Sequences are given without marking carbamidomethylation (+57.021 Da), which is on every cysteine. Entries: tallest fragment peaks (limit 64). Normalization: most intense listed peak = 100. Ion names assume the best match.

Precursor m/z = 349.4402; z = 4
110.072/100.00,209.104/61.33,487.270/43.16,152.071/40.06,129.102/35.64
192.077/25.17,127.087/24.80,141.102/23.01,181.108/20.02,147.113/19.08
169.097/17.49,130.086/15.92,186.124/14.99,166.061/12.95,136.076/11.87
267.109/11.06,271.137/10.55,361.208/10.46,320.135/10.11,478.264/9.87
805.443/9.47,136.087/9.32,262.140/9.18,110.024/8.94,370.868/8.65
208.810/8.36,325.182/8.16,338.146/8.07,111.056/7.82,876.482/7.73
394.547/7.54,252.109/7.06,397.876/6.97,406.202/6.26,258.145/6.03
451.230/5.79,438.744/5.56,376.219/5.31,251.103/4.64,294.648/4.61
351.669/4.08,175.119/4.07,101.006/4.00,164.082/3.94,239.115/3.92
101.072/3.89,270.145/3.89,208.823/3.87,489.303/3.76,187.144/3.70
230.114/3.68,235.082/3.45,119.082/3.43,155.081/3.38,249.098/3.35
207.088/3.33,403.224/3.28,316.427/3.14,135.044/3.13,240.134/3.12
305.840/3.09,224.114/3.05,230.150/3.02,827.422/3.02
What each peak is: 110.07 (imm(H)), 129.10 (y1-H2O), 130.09 (y1-NH3), 147.11 (y1), 181.11 (y3++), 186.12 (a2), 262.14 (y2), 270.15 (int. PAT), 325.18 (y9+++), 361.21 (y3), 370.87 (y10+++), 394.55 (y11+++), 403.22 (y7++), 438.74 (y8++), 478.26 (y9-H2O++), 487.27 (y9++), 489.30 (y4), 805.44 (y7), 876.48 (y8)
Potential peptides:
#1 NVAHPATNTKVDK: 99%
Mods: none; Chemical formula: C59H99N19O20; Monoisotopic mass: 1393.7314 Da; Mass error: +0.2 ppm; Cleavages seen: 9 of 12; Neutral mass: 1393.732 Da

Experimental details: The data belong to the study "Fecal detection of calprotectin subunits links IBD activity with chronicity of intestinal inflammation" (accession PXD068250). The sample was prepared from Homo sapiens. Digestion enzyme: trypsin. Acquisition: HCD on Orbitrap Eclipse.